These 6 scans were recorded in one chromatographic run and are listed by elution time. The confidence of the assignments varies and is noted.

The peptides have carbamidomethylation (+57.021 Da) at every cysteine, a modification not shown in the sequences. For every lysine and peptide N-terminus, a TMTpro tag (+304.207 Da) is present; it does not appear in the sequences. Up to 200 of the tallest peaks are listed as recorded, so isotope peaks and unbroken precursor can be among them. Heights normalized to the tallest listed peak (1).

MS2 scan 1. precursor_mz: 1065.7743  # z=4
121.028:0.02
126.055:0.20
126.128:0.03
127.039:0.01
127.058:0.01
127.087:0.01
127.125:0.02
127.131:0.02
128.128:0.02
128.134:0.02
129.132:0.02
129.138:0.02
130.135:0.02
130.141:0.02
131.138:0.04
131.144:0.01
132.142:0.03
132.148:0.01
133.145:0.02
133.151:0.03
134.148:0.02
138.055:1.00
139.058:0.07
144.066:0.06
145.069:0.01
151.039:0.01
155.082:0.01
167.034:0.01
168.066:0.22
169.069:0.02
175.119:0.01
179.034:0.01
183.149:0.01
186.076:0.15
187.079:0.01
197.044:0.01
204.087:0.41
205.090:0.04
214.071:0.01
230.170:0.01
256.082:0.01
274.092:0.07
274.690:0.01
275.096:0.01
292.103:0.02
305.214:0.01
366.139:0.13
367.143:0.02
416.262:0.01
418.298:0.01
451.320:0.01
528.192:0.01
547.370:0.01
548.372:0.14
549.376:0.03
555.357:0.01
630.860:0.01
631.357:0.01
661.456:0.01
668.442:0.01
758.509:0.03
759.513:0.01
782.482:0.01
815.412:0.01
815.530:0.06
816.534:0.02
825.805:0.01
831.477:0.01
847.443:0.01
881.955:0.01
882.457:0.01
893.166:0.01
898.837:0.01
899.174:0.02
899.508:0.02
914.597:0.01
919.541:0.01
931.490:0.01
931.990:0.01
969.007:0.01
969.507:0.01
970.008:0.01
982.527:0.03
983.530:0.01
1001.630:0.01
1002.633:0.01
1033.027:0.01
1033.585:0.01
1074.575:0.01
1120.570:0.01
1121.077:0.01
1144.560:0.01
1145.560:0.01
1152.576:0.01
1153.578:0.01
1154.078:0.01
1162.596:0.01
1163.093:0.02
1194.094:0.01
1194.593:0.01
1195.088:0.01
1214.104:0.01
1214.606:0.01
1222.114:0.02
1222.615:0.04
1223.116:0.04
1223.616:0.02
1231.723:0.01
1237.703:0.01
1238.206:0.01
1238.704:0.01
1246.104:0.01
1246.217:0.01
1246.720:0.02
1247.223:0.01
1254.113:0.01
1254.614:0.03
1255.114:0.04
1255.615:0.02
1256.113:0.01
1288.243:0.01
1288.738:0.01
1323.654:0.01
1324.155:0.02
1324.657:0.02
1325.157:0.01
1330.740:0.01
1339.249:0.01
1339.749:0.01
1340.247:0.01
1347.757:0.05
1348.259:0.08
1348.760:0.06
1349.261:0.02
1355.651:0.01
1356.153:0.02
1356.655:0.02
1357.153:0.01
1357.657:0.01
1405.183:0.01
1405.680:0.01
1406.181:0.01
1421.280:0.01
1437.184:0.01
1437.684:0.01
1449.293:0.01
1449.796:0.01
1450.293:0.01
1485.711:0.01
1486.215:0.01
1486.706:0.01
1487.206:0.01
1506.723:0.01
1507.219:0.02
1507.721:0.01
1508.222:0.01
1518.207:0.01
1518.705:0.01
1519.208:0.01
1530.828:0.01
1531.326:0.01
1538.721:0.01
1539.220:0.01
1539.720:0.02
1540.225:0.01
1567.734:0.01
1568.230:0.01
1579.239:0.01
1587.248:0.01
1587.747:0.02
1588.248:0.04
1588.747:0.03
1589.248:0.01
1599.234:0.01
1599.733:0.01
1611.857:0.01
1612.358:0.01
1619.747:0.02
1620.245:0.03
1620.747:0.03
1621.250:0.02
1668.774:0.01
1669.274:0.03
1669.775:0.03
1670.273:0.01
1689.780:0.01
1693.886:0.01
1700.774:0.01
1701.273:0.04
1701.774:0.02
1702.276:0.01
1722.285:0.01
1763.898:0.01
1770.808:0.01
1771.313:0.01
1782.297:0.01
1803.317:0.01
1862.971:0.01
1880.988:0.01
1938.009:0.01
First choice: LHINHNNLTESVGPLPK with an N-glycan of about 1769 Da, composition not settled (confidence 90%)
Peak assignments:
451.320	y1
548.372	y2
274.690	y2 2+
758.509	y4
815.530	y5
1001.630	y7
418.298	b1
555.357	b2
668.442	b3
138.055	HexNAc fragment oxonium
144.066	HexNAc fragment oxonium
168.066	HexNAc-2H2O oxonium
186.076	HexNAc-H2O oxonium
204.087	HexNAc oxonium
366.139	HexHexNAc oxonium
898.837	Y1 3+
1246.217	Y0 2+
1347.757	Y1 2+
127.087	int(GP-CO)
155.082	int(GP)
305.214	whole tag
126.128	reporter
127.125	reporter
127.131	reporter
128.128	reporter
128.134	reporter
129.132	reporter
129.138	reporter
130.135	reporter
130.141	reporter
131.138	reporter
131.144	reporter
132.142	reporter
132.148	reporter
133.145	reporter
133.151	reporter
134.148	reporter
139.058	HexNAc fragment oxonium iso1
145.069	HexNAc fragment oxonium iso1
169.069	HexNAc-2H2O oxonium iso1
187.079	HexNAc-H2O oxonium iso1
205.090	HexNAc oxonium iso1
367.143	HexHexNAc oxonium iso1
549.376	y2 iso1
759.513	y4 iso1
816.534	y5 iso1
899.174	Y1 3+ iso1
899.508	Y1 3+ iso2
1002.633	y7 iso1
1246.720	Y0 2+ iso1
1247.223	Y0 2+ iso2
1348.259	Y1 2+ iso1
1348.760	Y1 2+ iso2
1349.261	Y1 2+ iso3

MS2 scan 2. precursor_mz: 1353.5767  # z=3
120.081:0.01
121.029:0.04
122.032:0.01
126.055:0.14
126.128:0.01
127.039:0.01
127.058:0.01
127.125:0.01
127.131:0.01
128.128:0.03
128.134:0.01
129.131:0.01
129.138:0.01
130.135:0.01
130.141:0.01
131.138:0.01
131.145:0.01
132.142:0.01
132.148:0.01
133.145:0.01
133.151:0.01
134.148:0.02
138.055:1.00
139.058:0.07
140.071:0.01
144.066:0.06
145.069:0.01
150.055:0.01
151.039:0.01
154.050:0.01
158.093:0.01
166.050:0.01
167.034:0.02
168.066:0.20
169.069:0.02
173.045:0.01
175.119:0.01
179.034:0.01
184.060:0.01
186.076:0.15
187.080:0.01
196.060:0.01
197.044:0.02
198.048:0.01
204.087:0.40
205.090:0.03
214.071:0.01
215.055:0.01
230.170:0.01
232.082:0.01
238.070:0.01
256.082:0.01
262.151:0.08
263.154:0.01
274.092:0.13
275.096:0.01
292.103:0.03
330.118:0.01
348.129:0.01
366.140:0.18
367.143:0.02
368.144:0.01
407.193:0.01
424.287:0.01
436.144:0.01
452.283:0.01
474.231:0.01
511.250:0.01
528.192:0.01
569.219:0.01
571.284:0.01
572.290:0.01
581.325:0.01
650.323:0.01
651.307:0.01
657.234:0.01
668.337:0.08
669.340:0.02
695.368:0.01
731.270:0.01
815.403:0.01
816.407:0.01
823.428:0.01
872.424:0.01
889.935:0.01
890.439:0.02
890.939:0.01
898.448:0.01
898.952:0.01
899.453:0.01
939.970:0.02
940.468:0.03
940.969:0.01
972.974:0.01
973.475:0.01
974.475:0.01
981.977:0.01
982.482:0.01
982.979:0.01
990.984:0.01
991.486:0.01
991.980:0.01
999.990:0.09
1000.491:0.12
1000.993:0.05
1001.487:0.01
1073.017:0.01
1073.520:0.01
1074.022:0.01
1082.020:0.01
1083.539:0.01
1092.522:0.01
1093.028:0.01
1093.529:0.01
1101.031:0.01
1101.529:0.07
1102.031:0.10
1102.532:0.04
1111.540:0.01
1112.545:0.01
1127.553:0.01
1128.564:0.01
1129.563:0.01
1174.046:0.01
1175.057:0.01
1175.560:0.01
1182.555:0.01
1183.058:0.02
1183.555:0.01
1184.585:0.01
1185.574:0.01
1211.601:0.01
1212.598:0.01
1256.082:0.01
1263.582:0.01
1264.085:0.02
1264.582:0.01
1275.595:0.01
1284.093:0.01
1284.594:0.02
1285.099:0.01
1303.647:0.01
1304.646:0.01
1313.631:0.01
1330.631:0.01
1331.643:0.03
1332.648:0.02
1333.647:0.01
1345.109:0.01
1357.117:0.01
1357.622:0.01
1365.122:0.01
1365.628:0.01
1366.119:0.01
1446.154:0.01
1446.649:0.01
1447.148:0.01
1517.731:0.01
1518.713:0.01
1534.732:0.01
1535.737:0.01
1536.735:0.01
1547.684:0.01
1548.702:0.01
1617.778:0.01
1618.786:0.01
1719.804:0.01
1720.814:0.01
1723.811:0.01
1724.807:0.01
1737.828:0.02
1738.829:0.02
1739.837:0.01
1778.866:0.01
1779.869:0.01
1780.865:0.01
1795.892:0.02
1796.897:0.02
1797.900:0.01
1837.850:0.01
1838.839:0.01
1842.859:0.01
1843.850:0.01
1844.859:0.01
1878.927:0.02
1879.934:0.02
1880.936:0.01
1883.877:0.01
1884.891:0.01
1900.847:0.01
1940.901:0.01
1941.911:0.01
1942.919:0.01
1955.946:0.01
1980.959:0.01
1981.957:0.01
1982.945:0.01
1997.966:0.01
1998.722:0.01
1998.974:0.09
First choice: FENQTGFPPPDSR plus an N-glycan near 2263 Da; its composition is open (confidence 90%)
Peak assignments:
262.151	y2
571.284	y5
668.337	y6
973.475	y9
1101.529	y10
1128.564	b7
138.055	HexNAc fragment oxonium
144.066	HexNAc fragment oxonium
168.066	HexNAc-2H2O oxonium
186.076	HexNAc-H2O oxonium
204.087	HexNAc oxonium
274.092	NeuAc-H2O oxonium
292.103	NeuAc oxonium
366.140	HexHexNAc oxonium
898.448	Y0 2+
999.990	Y1 2+
1795.892	Y0
1998.974	Y1
407.193	int(PPPD)
126.128	reporter
127.125	reporter
127.131	reporter
128.128	reporter
128.134	reporter
129.131	reporter
129.138	reporter
130.135	reporter
130.141	reporter
131.138	reporter
131.145	reporter
132.142	reporter
132.148	reporter
133.145	reporter
133.151	reporter
134.148	reporter
139.058	HexNAc fragment oxonium iso1
145.069	HexNAc fragment oxonium iso1
169.069	HexNAc-2H2O oxonium iso1
187.080	HexNAc-H2O oxonium iso1
205.090	HexNAc oxonium iso1
263.154	y2 iso1
275.096	NeuAc-H2O oxonium iso1
367.143	HexHexNAc oxonium iso1
368.144	HexHexNAc oxonium iso2
572.290	y5 iso1
669.340	y6 iso1
898.952	Y0 2+ iso1
899.453	Y0 2+ iso2
974.475	y9 iso1
1000.491	Y1 2+ iso1
1000.993	Y1 2+ iso2
1001.487	Y1 2+ iso3
1102.532	y10 iso1
1129.563	b7 iso1
1796.897	Y0 iso1
1797.900	Y0 iso2

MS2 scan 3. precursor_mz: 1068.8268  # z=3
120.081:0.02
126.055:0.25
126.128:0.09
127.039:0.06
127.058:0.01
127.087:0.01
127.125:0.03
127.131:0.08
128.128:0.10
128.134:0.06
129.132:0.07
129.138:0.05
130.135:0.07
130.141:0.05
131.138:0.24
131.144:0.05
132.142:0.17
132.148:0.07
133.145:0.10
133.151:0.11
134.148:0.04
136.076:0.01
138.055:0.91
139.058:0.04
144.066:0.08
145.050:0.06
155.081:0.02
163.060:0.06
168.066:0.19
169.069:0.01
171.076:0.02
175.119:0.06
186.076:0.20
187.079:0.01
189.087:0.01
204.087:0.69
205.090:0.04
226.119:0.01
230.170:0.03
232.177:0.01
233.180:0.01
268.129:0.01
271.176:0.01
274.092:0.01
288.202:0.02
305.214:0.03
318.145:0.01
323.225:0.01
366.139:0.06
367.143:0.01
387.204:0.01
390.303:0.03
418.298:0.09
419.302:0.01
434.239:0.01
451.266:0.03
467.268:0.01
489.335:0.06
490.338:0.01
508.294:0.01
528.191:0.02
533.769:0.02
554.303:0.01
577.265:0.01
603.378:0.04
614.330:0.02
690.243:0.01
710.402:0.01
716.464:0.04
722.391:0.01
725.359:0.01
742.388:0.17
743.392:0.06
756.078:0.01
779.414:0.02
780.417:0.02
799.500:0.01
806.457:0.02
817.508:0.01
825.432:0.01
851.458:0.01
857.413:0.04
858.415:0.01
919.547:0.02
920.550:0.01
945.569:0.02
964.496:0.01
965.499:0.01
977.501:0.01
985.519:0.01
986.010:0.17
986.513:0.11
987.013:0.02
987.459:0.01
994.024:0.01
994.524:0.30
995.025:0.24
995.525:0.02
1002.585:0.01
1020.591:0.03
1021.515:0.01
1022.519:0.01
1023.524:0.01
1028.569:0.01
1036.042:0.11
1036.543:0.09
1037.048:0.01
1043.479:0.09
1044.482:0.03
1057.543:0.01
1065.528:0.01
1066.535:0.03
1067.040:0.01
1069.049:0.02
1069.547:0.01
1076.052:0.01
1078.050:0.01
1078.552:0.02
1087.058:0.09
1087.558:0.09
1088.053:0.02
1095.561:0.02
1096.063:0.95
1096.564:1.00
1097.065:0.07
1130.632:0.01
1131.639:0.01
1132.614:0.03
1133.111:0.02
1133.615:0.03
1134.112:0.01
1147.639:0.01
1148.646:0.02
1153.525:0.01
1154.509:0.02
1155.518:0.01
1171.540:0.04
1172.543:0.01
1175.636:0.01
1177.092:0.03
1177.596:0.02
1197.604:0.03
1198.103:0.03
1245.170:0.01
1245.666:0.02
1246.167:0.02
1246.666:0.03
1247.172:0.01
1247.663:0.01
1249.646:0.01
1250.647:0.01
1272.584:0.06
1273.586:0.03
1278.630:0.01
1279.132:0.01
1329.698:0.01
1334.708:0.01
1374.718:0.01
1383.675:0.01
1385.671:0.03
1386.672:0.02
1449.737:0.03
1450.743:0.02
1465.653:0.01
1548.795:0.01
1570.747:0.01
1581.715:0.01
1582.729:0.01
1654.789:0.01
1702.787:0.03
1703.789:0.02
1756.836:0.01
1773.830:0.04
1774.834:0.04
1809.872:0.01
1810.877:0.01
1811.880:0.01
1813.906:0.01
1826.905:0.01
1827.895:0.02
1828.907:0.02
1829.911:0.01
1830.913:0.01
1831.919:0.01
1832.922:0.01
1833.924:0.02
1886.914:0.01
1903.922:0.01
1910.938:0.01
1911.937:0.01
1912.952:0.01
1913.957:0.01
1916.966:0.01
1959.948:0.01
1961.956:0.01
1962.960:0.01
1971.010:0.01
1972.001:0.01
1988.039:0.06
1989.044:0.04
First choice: LAN(HexNAc2Hex5)LTQGEDQYYLR (confidence 90%)
PTMs: an N-glycan of composition HexNAc2Hex5 on N3; Precursor mass error: +0.7 ppm; Matched intensity: 73%; Cleavages seen: 12 of 13; Taxon: Homo sapiens; Order not fixed by the main ion series: G7-E8
Peak assignments:
175.119	y1
288.202	y2
451.266	y3
614.330	y4
742.388	y5
857.413	y6
1043.479	y8
1171.540	y9
1272.584	y10
1385.671	y11
1570.747	y13
418.298	b1
489.335	b2
603.378	b3
716.464	b4
817.508	b5
945.569	b6
271.176	y2-NH3
434.239	y3-NH3
1154.509	y9-NH3
390.303	a1
138.055	HexNAc fragment oxonium
144.066	HexNAc fragment oxonium
168.066	HexNAc-2H2O oxonium
186.076	HexNAc-H2O oxonium
204.087	HexNAc oxonium
366.139	HexHexNAc oxonium
528.191	Hex2HexNAc oxonium
994.524	Y0 2+
1096.063	Y1 2+
1197.604	Y2 2+
1988.039	Y0
136.076	imm. Y
305.214	whole tag
126.128	reporter
127.125	reporter
127.131	reporter
128.128	reporter
128.134	reporter
129.132	reporter
129.138	reporter
130.135	reporter
130.141	reporter
131.138	reporter
131.144	reporter
132.142	reporter
132.148	reporter
133.145	reporter
133.151	reporter
134.148	reporter
139.058	HexNAc fragment oxonium iso1
169.069	HexNAc-2H2O oxonium iso1
187.079	HexNAc-H2O oxonium iso1
205.090	HexNAc oxonium iso1
367.143	HexHexNAc oxonium iso1
419.302	b1 iso1
490.338	b2 iso1
743.392	y5 iso1
858.415	y6 iso1
995.025	Y0 2+ iso1
995.525	Y0 2+ iso2
1044.482	y8 iso1
1096.564	Y1 2+ iso1
1097.065	Y1 2+ iso2
1155.518	y9-NH3 iso1
1172.543	y9 iso1
1198.103	Y2 2+ iso1
1273.586	y10 iso1
1386.672	y11 iso1
1989.044	Y0 iso1

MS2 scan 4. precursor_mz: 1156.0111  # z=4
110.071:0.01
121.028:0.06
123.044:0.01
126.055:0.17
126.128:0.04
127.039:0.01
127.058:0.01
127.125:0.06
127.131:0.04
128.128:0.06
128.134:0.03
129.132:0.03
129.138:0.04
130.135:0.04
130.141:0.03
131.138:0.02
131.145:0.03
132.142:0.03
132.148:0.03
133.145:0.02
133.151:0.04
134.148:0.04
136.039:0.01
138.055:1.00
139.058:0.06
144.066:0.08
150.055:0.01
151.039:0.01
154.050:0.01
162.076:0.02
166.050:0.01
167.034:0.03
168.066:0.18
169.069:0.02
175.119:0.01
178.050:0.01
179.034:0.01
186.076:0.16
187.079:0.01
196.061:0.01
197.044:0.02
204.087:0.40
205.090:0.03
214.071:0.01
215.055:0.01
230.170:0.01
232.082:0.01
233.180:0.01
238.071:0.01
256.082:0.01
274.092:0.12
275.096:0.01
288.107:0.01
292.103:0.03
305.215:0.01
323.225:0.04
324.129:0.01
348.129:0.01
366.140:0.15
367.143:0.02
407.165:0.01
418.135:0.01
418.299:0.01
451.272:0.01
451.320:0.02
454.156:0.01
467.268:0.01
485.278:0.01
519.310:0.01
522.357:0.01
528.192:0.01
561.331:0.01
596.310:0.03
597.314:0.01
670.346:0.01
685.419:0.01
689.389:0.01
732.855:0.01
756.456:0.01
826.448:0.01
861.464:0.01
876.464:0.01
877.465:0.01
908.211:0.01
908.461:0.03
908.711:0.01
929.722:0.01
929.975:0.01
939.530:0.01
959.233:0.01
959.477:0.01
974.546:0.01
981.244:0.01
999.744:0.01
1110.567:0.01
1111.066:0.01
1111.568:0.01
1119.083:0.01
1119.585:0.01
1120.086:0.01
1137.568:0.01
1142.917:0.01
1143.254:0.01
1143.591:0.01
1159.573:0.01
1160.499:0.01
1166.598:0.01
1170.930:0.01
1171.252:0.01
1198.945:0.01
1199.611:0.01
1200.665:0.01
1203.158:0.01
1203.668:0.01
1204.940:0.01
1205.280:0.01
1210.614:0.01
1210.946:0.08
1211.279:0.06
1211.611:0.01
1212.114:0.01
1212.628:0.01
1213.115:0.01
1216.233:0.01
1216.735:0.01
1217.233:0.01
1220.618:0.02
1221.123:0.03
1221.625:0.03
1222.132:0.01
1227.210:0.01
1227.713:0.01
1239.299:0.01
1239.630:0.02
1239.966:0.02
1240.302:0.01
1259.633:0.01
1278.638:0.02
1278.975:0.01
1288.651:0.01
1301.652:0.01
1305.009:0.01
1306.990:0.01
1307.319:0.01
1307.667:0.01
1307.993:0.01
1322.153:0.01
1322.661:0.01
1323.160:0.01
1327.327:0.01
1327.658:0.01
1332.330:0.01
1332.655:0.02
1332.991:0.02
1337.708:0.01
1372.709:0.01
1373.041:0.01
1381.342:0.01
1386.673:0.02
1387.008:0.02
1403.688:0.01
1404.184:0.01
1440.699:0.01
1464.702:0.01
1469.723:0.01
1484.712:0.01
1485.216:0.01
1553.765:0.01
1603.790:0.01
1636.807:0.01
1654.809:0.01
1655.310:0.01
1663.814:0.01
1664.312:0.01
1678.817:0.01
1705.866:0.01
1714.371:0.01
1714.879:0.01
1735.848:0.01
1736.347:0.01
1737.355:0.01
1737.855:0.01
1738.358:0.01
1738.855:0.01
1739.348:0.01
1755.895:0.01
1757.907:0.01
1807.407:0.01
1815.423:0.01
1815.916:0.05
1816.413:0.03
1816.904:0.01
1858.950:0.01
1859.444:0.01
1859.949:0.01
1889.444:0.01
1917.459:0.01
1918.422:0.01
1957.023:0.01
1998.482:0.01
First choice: unassigned

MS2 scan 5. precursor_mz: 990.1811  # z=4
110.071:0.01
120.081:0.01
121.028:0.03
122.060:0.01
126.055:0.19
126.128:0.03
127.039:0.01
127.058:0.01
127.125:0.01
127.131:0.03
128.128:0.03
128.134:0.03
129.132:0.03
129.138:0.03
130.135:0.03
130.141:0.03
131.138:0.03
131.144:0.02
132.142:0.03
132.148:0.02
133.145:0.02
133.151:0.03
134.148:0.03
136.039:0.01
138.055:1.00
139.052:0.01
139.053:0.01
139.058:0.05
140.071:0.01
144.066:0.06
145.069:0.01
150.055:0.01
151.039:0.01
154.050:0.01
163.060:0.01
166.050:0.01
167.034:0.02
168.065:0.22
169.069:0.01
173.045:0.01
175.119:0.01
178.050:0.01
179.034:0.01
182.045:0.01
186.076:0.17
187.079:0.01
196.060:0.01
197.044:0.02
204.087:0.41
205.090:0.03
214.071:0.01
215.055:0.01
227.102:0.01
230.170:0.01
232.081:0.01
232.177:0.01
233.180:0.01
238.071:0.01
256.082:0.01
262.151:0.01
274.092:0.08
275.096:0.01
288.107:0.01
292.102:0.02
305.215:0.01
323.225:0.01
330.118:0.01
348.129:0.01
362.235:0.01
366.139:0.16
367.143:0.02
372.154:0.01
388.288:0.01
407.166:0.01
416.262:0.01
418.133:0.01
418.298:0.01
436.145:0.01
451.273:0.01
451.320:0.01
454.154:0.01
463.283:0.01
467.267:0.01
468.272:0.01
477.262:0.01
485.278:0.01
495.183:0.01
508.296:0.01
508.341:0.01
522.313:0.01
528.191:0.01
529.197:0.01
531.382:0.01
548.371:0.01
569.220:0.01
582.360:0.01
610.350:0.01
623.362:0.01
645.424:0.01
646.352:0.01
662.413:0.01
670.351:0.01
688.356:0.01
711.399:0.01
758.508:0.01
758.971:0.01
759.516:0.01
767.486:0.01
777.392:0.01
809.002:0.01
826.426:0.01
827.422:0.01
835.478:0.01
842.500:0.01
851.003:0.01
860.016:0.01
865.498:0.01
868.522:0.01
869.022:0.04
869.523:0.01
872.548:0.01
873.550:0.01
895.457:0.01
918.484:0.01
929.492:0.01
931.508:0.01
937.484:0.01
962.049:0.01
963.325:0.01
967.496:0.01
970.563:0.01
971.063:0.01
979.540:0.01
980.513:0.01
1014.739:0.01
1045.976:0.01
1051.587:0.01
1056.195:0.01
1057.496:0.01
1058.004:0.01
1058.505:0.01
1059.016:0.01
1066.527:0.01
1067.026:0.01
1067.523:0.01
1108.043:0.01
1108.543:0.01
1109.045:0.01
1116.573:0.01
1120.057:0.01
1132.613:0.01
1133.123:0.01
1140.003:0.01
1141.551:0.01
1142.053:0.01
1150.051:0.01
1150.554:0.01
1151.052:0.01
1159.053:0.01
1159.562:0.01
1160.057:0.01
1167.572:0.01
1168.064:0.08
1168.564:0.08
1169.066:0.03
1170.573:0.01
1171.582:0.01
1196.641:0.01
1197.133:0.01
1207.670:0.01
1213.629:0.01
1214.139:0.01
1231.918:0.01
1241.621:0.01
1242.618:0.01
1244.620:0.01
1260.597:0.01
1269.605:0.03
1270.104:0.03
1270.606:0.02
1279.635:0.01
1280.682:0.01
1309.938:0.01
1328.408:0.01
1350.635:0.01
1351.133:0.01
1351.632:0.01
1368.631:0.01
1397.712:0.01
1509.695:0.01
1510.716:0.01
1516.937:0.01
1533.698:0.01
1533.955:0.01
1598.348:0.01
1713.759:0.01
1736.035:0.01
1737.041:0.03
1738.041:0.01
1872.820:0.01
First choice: unidentified

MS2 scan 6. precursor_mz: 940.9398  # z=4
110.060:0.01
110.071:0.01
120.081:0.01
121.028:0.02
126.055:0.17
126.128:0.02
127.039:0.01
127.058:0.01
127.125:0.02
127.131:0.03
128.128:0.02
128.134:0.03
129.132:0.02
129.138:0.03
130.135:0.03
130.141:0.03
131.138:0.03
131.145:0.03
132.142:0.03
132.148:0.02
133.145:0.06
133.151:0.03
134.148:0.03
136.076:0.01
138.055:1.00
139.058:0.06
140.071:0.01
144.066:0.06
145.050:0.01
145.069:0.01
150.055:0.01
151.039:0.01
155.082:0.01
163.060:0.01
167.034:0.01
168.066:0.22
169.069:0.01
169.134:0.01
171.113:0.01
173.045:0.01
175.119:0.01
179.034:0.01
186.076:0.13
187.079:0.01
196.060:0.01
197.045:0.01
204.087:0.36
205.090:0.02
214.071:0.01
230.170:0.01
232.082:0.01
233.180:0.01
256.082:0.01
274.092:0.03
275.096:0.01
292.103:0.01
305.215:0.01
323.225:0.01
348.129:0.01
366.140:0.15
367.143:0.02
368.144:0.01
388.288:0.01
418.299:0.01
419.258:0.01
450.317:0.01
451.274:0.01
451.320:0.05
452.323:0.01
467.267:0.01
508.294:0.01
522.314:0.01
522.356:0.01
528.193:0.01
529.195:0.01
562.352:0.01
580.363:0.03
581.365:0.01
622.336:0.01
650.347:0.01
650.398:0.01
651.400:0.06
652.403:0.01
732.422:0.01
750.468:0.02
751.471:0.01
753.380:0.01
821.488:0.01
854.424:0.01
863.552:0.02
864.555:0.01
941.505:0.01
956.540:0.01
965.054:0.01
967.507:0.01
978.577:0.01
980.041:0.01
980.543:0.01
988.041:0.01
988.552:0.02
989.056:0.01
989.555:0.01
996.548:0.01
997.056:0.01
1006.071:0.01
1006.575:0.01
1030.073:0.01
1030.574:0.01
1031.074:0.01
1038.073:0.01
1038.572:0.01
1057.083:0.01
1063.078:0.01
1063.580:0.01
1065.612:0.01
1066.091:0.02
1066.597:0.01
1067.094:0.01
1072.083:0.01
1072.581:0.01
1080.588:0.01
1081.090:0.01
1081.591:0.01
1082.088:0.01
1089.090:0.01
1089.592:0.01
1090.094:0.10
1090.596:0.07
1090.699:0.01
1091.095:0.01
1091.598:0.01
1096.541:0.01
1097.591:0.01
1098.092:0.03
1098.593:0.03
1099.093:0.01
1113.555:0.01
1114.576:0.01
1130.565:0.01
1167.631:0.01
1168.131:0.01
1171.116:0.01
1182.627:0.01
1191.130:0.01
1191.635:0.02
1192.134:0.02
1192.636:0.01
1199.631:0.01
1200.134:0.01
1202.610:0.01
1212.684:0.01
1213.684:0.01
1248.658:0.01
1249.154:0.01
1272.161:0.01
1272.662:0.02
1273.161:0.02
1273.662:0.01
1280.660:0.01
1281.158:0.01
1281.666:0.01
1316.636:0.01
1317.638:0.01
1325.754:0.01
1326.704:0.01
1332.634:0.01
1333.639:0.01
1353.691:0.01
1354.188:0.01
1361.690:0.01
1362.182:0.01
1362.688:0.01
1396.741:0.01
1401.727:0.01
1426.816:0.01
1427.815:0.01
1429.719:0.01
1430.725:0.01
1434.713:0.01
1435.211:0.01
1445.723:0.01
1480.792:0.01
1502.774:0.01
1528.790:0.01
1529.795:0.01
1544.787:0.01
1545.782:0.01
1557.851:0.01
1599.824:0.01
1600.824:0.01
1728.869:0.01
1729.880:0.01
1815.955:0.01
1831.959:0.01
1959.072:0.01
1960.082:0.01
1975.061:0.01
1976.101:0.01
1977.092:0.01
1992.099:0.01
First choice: N(HexNAc4Hex6)MTLFSDLVAEK (confidence 90%)
PTMs: an N-glycan of composition HexNAc4Hex6 on N1; Precursor mass error: +0.3 ppm; Matched intensity: 76%; Cleavages seen: 6 of 11; Taxon: Homo sapiens; Order not fixed by the main ion series: N1-F5, S6-D7
Peak assignments:
451.320	y1
580.363	y2
651.400	y3
750.468	y4
863.552	y5
1065.612	y7
562.352	y2-H2O
138.055	HexNAc fragment oxonium
144.066	HexNAc fragment oxonium
168.066	HexNAc-2H2O oxonium
186.076	HexNAc-H2O oxonium
204.087	HexNAc oxonium
366.140	HexHexNAc oxonium
988.552	Y0 2+
1090.094	Y1 2+
1191.635	Y2 2+
1272.662	Y3 2+
171.113	int(VA)
305.215	whole tag
126.128	reporter
127.125	reporter
127.131	reporter
128.128	reporter
128.134	reporter
129.132	reporter
129.138	reporter
130.135	reporter
130.141	reporter
131.138	reporter
131.145	reporter
132.142	reporter
132.148	reporter
133.145	reporter
133.151	reporter
134.148	reporter
139.058	HexNAc fragment oxonium iso1
145.069	HexNAc fragment oxonium iso1
169.069	HexNAc-2H2O oxonium iso1
187.079	HexNAc-H2O oxonium iso1
205.090	HexNAc oxonium iso1
367.143	HexHexNAc oxonium iso1
368.144	HexHexNAc oxonium iso2
452.323	y1 iso1
581.365	y2 iso1
652.403	y3 iso1
751.471	y4 iso1
864.555	y5 iso1
989.056	Y0 2+ iso1
989.555	Y0 2+ iso2
1090.596	Y1 2+ iso1
1091.095	Y1 2+ iso2
1091.598	Y1 2+ iso3
1192.134	Y2 2+ iso1
1192.636	Y2 2+ iso2
1273.161	Y3 2+ iso1
1273.662	Y3 2+ iso2

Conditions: The sample analysed here came from Homo sapiens. The protease here was trypsin. Fragmentation: HCD; instrument: Orbitrap Ascend.